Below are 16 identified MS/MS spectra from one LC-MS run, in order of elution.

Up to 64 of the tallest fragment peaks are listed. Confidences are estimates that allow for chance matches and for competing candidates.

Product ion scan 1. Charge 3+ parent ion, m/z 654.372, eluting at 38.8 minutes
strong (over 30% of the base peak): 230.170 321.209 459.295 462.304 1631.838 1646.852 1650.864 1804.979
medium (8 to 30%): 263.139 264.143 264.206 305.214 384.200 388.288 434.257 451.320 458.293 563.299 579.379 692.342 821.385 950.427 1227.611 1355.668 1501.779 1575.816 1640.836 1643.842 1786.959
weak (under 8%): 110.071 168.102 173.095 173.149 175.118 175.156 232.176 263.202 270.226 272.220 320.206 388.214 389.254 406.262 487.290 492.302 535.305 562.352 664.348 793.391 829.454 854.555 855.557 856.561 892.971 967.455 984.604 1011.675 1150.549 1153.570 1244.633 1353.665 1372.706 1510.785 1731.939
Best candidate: [TMTpro]-EEEEEK[TMTpro]QK[TMTpro]
Probability correct: 0.90
Next best: nothing close
Modified residues: a TMTpro tag on the N-terminus, a TMTpro tag on K6 and a TMTpro tag on K8; Chemical formula: C66[13C]21H144N14[15N]6O29; Share of listed intensity explained: 16%; Cleavages seen: 7 of 7; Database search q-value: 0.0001; Residues the ladder does not order: none
Peak annotations: 305.214 whole tag, 406.262 a1, 434.257 b1, 451.320 y1, 535.305 a2, 562.352 y2-NH3, 563.299 b2, 579.379 y2, 664.348 a3, 692.342 b3, 793.391 a4, 821.385 b4, 950.427 b5, 1011.675 y3, 1510.785 b7

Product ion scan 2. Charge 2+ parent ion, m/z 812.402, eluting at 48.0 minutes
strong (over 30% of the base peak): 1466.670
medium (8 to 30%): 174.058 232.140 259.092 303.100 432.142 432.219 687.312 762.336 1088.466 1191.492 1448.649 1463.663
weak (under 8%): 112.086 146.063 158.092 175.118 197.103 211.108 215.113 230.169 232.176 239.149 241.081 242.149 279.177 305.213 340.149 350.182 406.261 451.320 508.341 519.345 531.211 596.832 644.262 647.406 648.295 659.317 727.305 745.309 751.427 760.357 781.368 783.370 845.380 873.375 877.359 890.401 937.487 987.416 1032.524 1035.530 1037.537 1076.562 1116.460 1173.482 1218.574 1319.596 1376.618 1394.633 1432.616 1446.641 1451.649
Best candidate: [Acetyl]-MEEVRGENEGK[TMTpro]
Probability correct: 0.99
Next best: nothing close
Modified residues: acetylation on the N-terminus and a TMTpro tag on K11; Chemical formula: C60[13C]7H111N17[15N]2O25S; Share of listed intensity explained: 26%; Cleavages seen: 9 of 10; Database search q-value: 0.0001; Residues the ladder does not order: G6-E7
Peak annotations: 112.086 R-NH3 immonium, 146.063 a1, 174.058 b1, 303.100 b2, 305.213 whole tag, 432.142 b3, 451.320 y1, 508.341 y2, 531.211 b4, 596.832 y8 2+, 659.317 a5, 687.312 b5, 727.305 b6-NH3, 751.427 y4, 845.380 a7, 873.375 b7, 937.487 y6, 987.416 b8, 1076.562 y7-NH3, 1088.466 a9, 1116.460 b9, 1173.482 b10

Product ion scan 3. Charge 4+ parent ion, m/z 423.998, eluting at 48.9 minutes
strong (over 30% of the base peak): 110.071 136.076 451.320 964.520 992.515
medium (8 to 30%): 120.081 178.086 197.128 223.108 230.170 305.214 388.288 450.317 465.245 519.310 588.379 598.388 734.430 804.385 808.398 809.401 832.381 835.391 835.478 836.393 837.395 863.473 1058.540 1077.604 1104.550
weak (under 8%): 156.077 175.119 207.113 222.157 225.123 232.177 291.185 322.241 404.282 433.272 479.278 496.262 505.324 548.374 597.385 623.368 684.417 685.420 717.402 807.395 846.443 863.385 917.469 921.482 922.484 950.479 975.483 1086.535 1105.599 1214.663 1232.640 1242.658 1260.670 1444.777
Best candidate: [TMTpro]-C[Carbamidomethyl]LREEIHK[TMTpro]
Probability correct: 0.99
Next best: nothing close
Modified residues: a TMTpro tag on the N-terminus, carbamidomethylation on C1 and a TMTpro tag on K8; Chemical formula: C61[13C]14H127N17[15N]4O20S; Share of listed intensity explained: 53%; Cleavages seen: 6 of 7; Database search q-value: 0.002; Residues the ladder does not order: L2-R3
Peak annotations: 110.071 H immonium, 305.214 whole tag, 451.320 y1, 465.245 b1, 588.379 y2, 717.402 b3-NH3, 734.430 b3, 835.478 a4, 846.443 b4-NH3, 863.473 b4, 964.520 a5, 975.483 b5-NH3, 992.515 b5, 1077.604 a6, 1105.599 b6, 1214.663 a7, 1242.658 b7

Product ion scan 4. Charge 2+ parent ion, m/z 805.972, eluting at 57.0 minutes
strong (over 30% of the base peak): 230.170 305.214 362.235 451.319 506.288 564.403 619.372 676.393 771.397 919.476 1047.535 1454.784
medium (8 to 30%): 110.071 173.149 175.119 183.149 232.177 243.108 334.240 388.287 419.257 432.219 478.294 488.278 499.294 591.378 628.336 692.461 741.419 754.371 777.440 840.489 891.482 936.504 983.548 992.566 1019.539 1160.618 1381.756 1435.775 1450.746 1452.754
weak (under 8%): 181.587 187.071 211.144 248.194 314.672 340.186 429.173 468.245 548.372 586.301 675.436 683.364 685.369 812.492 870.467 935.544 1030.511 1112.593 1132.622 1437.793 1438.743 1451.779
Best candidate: [TMTpro]-GGSLGENQIK[TMTpro]
Probability correct: 0.99
Next best: nothing close
Modified residues: a TMTpro tag on the N-terminus and a TMTpro tag on K10; Chemical formula: C57[13C]14H121N15[15N]4O22; Share of listed intensity explained: 54%; Cleavages seen: 8 of 9; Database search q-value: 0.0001; Residues the ladder does not order: E6-N7
Peak annotations: 187.071 GE internal, 243.108 NQ internal, 305.214 whole tag, 334.240 a1, 362.235 b1, 419.257 b2, 429.173 GENQ internal, 451.319 y1, 478.294 a3, 488.278 b3-H2O, 506.288 b3, 564.403 y2, 591.378 a4, 619.372 b4, 675.436 y3-NH3, 676.393 b5, 692.461 y3, 891.482 a7, 919.476 b7, 935.544 y5, 992.566 y6, 1019.539 a8, 1030.511 b8-NH3, 1047.535 b8, 1132.622 a9, 1160.618 b9

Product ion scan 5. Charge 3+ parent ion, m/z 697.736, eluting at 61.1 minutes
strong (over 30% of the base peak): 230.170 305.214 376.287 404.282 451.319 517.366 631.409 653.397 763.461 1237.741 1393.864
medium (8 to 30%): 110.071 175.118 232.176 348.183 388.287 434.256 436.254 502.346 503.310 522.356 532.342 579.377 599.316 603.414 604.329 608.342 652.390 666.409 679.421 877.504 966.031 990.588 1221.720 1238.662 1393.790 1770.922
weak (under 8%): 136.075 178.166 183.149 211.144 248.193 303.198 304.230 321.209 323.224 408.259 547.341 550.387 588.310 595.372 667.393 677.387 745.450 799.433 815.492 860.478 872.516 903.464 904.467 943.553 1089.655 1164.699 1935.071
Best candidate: [TMTpro]-ELNK[TMTpro]EMASEK[TMTpro]
Probability correct: 0.90
Next best: nothing close
Modified residues: a TMTpro tag on the N-terminus, a TMTpro tag on K4 and a TMTpro tag on K10; Chemical formula: C72[13C]21H158N16[15N]6O28S; Share of listed intensity explained: 14%; Cleavages seen: 5 of 9; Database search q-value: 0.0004; Residues the ladder does not order: N3-M6, S8-E9
Peak annotations: 305.214 whole tag, 434.256 b1, 451.319 y1, 547.341 b2, 667.393 y3, 677.387 b6 2+
Further peaks fit a co-eluting peptide: [TMTpro]-VLNPSGAK[TMTpro] (2+), giving 517.366 b2, 522.356 y2, 579.377 y3, 631.409 b3, 666.409 y4, 763.461 y5, 815.492 b5, 872.516 b6, 877.504 y6, 943.553 b7, 990.588 y7

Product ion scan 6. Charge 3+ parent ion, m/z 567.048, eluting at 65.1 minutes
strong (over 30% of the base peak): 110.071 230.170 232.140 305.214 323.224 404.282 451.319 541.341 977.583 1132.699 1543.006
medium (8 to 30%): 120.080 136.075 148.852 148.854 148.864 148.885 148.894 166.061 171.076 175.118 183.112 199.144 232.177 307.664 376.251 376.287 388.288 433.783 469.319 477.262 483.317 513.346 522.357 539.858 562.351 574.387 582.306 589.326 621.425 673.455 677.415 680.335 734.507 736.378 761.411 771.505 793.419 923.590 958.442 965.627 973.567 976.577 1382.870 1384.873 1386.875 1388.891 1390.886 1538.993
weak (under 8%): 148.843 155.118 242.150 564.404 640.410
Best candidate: [TMTpro]-K[TMTpro]EVIVAK[TMTpro]
Probability correct: 0.98
Next best: nothing close
Modified residues: a TMTpro tag on the N-terminus, a TMTpro tag on K1 and a TMTpro tag on K7; Chemical formula: C60[13C]21H142N12[15N]6O19; Share of listed intensity explained: 20%; Cleavages seen: 5 of 6; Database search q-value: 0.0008; Residues the ladder does not order: K1-E2
Peak annotations: 305.214 whole tag, 433.783 b2 2+, 451.319 y1, 483.317 b3 2+, 522.357 y2, 539.858 b4 2+, 621.425 y3, 734.507 y4, 965.627 b3

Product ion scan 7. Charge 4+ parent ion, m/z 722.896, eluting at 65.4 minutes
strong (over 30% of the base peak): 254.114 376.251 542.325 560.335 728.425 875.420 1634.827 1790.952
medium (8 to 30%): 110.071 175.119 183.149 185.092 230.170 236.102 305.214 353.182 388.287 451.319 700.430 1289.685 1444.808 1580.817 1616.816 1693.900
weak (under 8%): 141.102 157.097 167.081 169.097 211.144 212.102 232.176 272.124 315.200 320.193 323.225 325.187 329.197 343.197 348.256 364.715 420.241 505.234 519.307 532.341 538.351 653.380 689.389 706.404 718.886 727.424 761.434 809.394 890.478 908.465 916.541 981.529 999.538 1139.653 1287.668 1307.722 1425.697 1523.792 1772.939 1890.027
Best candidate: [TMTpro]-APSPAPSSVPLGSEK[TMTpro]PSSVSQDR
Probability correct: 0.99
Next best: nothing close
Modified residues: a TMTpro tag on the N-terminus and a TMTpro tag on K15; Chemical formula: C112[13C]14H208N30[15N]4O42; Share of listed intensity explained: 69%; Cleavages seen: 13 of 22; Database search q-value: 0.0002; Residues the ladder does not order: P2-S3, P4-A5, P6-S8, P16-V19, S20-D22
Peak annotations: 141.102 PA-CO internal, 157.097 PS-CO internal, 167.081 PS-H2O internal, 169.097 PA internal, 175.119 y1, 183.149 PL-CO internal, 185.092 PS internal, 211.144 PL internal, 254.114 PSS-H2O internal, 272.124 PSS internal, 305.214 whole tag, 348.256 a1, 353.182 PSPA internal, 376.251 b1, 505.234 y4, 532.341 a3, 542.325 b3-H2O, 560.335 b3, 700.430 a5, 706.404 GSEK[TMTpro] internal, 718.886 y10 2+, 728.425 b5, 875.420 y8, 916.541 PLGSEK[TMTpro] internal, 981.529 b8-H2O, 999.538 b8, 1307.722 y9, 1523.792 y11, 1580.817 y12, 1693.900 y13, 1772.939 y14-H2O, 1790.952 y14, 1890.027 y15

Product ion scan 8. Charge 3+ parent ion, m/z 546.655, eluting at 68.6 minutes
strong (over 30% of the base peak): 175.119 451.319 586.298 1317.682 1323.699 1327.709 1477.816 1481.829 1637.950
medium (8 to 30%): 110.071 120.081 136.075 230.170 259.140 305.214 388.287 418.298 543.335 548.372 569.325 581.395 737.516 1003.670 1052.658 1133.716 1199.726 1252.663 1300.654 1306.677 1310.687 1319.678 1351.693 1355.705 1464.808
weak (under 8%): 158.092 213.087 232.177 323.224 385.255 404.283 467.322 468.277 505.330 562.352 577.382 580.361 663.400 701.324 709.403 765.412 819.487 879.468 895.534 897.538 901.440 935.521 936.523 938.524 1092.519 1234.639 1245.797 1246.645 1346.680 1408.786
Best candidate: [TMTpro]-K[TMTpro]SLDFYTR
Probability correct: 0.99
Next best: nothing close
Modified residues: a TMTpro tag on the N-terminus and a TMTpro tag on K1; Chemical formula: C63[13C]14H122N14[15N]4O20; Share of listed intensity explained: 27%; Cleavages seen: 5 of 7; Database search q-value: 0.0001; Residues the ladder does not order: S2-L3, Y6-T7
Peak annotations: 120.081 F immonium, 136.075 Y immonium, 158.092 y1-NH3, 175.119 y1, 259.140 y2-NH3, 305.214 whole tag, 586.298 y4, 701.324 y5, 737.516 b1, 901.440 y7, 1052.658 b4, 1199.726 b5, 1637.950 parent

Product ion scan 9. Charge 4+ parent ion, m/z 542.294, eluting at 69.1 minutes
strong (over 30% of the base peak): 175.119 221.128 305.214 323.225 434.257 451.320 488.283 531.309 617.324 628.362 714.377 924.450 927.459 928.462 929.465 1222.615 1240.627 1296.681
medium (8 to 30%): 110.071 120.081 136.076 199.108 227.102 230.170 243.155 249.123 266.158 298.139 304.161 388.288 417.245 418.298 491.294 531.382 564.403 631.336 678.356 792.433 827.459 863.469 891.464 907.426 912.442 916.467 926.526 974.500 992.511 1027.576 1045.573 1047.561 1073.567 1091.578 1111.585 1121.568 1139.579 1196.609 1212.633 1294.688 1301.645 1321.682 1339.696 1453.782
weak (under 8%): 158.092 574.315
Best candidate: [TMTpro]-TFAYTNHTVLPEALER
Probability correct: 0.99
Next best: nothing close
Modified residues: a TMTpro tag on the N-terminus; Chemical formula: C92[13C]7H153N23[15N]2O29; Share of listed intensity explained: 39%; Cleavages seen: 9 of 15; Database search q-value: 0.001; Residues the ladder does not order: T1-H7
Peak annotations: 110.071 H immonium, 120.081 F immonium, 136.076 Y immonium, 158.092 y1-NH3, 175.119 y1, 298.139 PEA internal, 304.161 y2, 305.214 whole tag, 417.245 y3, 488.283 y4, 617.324 y5, 714.377 y6, 827.459 y7, 926.526 y8, 1027.576 y9, 1111.585 a7, 1121.568 b7-H2O, 1139.579 b7, 1212.633 a8, 1222.615 b8-H2O, 1240.627 b8, 1321.682 b9-H2O, 1339.696 b9

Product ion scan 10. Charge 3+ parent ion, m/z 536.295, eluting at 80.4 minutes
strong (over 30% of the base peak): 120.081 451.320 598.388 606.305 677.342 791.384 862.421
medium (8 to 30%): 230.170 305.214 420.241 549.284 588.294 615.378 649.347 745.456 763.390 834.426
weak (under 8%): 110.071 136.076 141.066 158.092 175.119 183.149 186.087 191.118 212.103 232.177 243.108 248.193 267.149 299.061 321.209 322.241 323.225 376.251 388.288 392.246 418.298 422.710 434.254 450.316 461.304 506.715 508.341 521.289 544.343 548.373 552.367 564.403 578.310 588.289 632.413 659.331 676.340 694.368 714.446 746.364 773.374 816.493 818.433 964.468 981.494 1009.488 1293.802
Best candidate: [TMTpro]-DEGANAFFK[TMTpro]
Probability correct: 0.99
Next best: nothing close
Modified residues: a TMTpro tag on the N-terminus and a TMTpro tag on K9; Chemical formula: C61[13C]14H113N13[15N]4O21; Share of listed intensity explained: 84%; Cleavages seen: 8 of 8; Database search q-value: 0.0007; Residues the ladder does not order: none
Peak annotations: 120.081 F immonium, 158.092 AN-CO internal, 186.087 AN internal, 243.108 GAN internal, 305.214 whole tag, 392.246 a1, 420.241 b1, 451.320 y1, 521.289 a2, 549.284 b2, 578.310 a3, 588.294 b3-H2O, 598.388 y2, 606.305 b3, 649.347 a4, 659.331 b4-H2O, 677.342 b4, 745.456 y3, 763.390 a5, 773.374 b5-H2O, 791.384 b5, 816.493 y4, 834.426 a6, 862.421 b6, 981.494 a7, 1009.488 b7

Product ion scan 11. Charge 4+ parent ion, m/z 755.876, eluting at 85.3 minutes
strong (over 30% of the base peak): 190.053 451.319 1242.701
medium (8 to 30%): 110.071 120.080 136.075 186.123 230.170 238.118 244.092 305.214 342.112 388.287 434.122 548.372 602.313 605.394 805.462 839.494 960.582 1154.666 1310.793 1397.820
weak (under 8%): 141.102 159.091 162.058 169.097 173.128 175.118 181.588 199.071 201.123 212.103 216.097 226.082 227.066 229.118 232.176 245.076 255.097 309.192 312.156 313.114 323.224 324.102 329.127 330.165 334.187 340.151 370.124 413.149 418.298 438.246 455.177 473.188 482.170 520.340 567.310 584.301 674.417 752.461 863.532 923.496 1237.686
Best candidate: [Acetyl]-M[Oxidation]EDIDQSSLVSSSADSPPRPPPAFK[TMTpro]
Probability correct: 0.90
Next best: nothing close
Modified residues: acetylation on the N-terminus, oxidation on M1 and a TMTpro tag on K25; Chemical formula: C124[13C]7H207N31[15N]2O46S; Share of listed intensity explained: 43%; Cleavages seen: 7 of 24; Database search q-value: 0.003; Residues the ladder does not order: E2-D3, I4-D15, P17-R19, P21-F24
Peak annotations: 120.080 F immonium, 162.058 a1, 190.053 b1, 255.097 b2-CH4SO, 305.214 whole tag, 370.124 b3-CH4SO, 434.122 b3, 438.246 SPPR internal, 451.319 y1, 473.188 EDID internal, 863.532 y5, 960.582 y6, 1310.793 y9, 1397.820 y10

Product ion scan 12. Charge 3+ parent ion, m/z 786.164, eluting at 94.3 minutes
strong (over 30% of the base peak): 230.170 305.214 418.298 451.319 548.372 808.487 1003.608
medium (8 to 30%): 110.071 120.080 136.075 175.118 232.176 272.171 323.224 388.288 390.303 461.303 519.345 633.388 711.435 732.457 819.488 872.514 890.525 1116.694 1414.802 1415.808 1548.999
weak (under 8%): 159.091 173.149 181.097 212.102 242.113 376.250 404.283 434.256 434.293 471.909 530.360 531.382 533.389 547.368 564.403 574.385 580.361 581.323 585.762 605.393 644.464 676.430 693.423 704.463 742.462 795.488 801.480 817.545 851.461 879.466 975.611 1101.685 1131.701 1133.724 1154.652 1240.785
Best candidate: [TMTpro]-ITNVSAIIK[TMTpro]PYPK[TMTpro]
Probability correct: 0.99
Next best: nothing close
Modified residues: a TMTpro tag on the N-terminus, a TMTpro tag on K9 and a TMTpro tag on K13; Chemical formula: C92[13C]21H189N19[15N]6O27; Share of listed intensity explained: 66%; Cleavages seen: 12 of 12; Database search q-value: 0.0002; Residues the ladder does not order: none
Peak annotations: 136.075 Y immonium, 305.214 whole tag, 390.303 a1, 418.298 b1, 434.293 y1-NH3, 451.319 y1, 519.345 b2, 530.360 y2-H2O, 548.372 y2, 605.393 a3, 633.388 b3, 693.423 y3-H2O, 704.463 a4, 711.435 y3, 732.457 b4, 801.480 b5-H2O, 808.487 y4, 819.488 b5, 872.514 b6-H2O, 890.525 b6, 975.611 a7, 1003.608 b7, 1116.694 b8, 1240.785 y5, 1548.999 b9

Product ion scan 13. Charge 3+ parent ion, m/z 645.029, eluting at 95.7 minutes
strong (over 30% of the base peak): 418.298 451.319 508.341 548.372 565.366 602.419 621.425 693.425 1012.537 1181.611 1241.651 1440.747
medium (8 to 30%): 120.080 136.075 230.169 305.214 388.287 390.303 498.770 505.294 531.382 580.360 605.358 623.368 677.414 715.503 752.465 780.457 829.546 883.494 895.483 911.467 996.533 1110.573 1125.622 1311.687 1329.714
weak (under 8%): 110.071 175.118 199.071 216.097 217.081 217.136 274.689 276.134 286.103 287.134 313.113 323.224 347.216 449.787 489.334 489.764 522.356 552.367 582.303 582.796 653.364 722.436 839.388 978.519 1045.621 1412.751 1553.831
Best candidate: [TMTpro]-LFQSDTNAMLGK[TMTpro]
Probability correct: 0.99
Next best: nothing close
Modified residues: a TMTpro tag on the N-terminus and a TMTpro tag on K12; Chemical formula: C73[13C]14H143N17[15N]4O25S; Share of listed intensity explained: 47%; Cleavages seen: 11 of 11; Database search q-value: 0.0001; Residues the ladder does not order: none
Peak annotations: 120.080 F immonium, 199.071 DT-H2O internal, 216.097 QS internal, 217.081 DT internal, 276.134 FQ internal, 287.134 TNA internal, 305.214 whole tag, 390.303 a1, 418.298 b1, 451.319 y1, 508.341 y2, 565.366 b2, 621.425 y3, 693.425 b3, 752.465 y4, 780.457 b4, 895.483 b5, 978.519 b6-H2O, 996.533 b6, 1110.573 b7, 1181.611 b8
Further peaks fit a co-eluting peptide: [TMTpro]-IIAINSELTQPK[TMTpro] (3+), giving 531.382 b2, 548.372 y2, 602.419 b3, 715.503 b4, 829.546 b5, 1045.621 b7

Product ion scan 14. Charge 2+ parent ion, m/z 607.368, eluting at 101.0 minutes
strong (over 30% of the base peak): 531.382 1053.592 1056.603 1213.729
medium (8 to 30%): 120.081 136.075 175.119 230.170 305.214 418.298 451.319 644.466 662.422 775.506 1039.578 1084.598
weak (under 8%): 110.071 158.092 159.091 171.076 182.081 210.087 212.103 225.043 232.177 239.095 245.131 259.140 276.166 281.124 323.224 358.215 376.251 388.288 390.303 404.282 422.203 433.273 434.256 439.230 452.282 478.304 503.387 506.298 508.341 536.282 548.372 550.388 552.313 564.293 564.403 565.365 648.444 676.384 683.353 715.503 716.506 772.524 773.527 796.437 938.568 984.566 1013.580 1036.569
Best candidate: [TMTpro]-LLMLYTR
Probability correct: 0.99
Next best: nothing close
Modified residues: a TMTpro tag on the N-terminus; Chemical formula: C50[13C]7H97N11[15N]2O13S; Share of listed intensity explained: 38%; Cleavages seen: 6 of 6; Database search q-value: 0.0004; Residues the ladder does not order: none
Peak annotations: 136.075 Y immonium, 158.092 y1-NH3, 175.119 y1, 259.140 y2-NH3, 276.166 y2, 305.214 whole tag, 358.215 LML internal, 390.303 a1, 418.298 b1, 422.203 y3-NH3, 439.230 y3, 503.387 a2, 531.382 b2, 552.313 y4, 662.422 b3, 683.353 y5, 775.506 b4, 796.437 y6, 938.568 b5, 1213.729 parent

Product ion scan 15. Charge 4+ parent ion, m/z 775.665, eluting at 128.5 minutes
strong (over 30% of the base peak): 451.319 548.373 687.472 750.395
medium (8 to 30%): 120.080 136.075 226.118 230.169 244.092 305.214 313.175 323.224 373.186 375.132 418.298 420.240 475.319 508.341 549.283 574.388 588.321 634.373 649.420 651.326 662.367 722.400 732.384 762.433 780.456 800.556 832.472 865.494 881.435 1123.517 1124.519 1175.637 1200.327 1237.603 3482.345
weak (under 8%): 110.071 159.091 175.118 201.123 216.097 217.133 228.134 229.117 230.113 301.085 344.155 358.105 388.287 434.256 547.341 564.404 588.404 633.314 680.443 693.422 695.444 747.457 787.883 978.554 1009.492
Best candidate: [TMTpro]-DSGSVMQDLLTVTQNLEVSETPK[TMTpro]
Probability correct: 0.99
Next best: nothing close
Modified residues: a TMTpro tag on the N-terminus and a TMTpro tag on K23; Chemical formula: C120[13C]14H225N29[15N]4O47S; Share of listed intensity explained: 51%; Cleavages seen: 11 of 22; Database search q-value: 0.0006; Residues the ladder does not order: S2-S4, L10-V18, S19-E20
Peak annotations: 201.123 TV internal, 216.097 QD-CO internal, 228.134 NL internal, 229.117 DL internal, 230.113 TQ internal, 244.092 QD internal, 305.214 whole tag, 344.155 TQN internal, 375.132 MQD internal, 420.240 b1, 451.319 y1, 548.373 y2, 633.314 b4-H2O, 649.420 y3, 651.326 b4, 722.400 a5, 732.384 b5-H2O, 750.395 b5, 865.494 y5, 881.435 b6, 1009.492 b7, 1124.519 b8, 1175.637 y18 2+, 1237.603 b9

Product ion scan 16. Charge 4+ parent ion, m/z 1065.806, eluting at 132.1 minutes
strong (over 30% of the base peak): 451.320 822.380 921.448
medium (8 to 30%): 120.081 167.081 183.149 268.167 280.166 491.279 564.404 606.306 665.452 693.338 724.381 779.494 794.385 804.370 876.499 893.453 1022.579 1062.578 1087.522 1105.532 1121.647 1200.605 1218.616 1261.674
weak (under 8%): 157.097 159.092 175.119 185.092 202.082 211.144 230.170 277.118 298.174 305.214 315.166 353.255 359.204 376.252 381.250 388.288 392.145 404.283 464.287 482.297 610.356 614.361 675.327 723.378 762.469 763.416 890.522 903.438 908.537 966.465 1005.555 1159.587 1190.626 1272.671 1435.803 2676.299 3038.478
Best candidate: [TMTpro]-ADDSEVPSLPLGLTGAFEDTSFASLSNLVNENTLK[TMTpro]
Probability correct: 0.90
Next best: nothing close
Modified residues: a TMTpro tag on the N-terminus and a TMTpro tag on K35; Chemical formula: C175[13C]14H301N41[15N]4O65; Share of listed intensity explained: 82%; Cleavages seen: 16 of 34; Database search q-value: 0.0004; Residues the ladder does not order: P7-S8, P10-L25, S26-L28
Peak annotations: 120.081 F immonium, 157.097 PS-CO internal, 167.081 PS-H2O internal, 183.149 LP-CO internal, 185.092 PS internal, 202.082 SN internal, 211.144 LP internal, 268.167 PLG internal, 277.118 FE internal, 280.166 PSL-H2O internal, 298.174 PSL internal, 305.214 whole tag, 315.166 LSN internal, 376.252 b1, 381.250 y4-H2O 2+, 392.145 FED internal, 451.320 y1, 482.297 PLGLT internal, 491.279 b2, 564.404 y2, 606.306 b3, 665.452 y3, 675.327 b4-H2O, 693.338 b4, 762.469 y4-NH3, 779.494 y4, 794.385 a5, 804.370 b5-H2O, 822.380 b5, 890.522 y5-H2O, 893.453 a6, 903.438 b6-H2O, 908.537 y5, 921.448 b6, 1005.555 y6-NH3, 1022.579 y6, 1087.522 b8-H2O, 1105.532 b8, 1121.647 y7, 1190.626 a9, 1200.605 b9-H2O, 1218.616 b9, 1435.803 y10

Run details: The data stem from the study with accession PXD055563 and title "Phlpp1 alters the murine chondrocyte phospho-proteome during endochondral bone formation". The biological material was derived from Mus musculus. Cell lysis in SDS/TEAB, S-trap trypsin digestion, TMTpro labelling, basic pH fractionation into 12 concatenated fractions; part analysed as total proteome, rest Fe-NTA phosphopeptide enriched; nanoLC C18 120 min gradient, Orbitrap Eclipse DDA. Conditions of this sample: material: chondrocytes; extract: total protein (unenriched); fraction: 04. Cleavage enzyme: trypsin.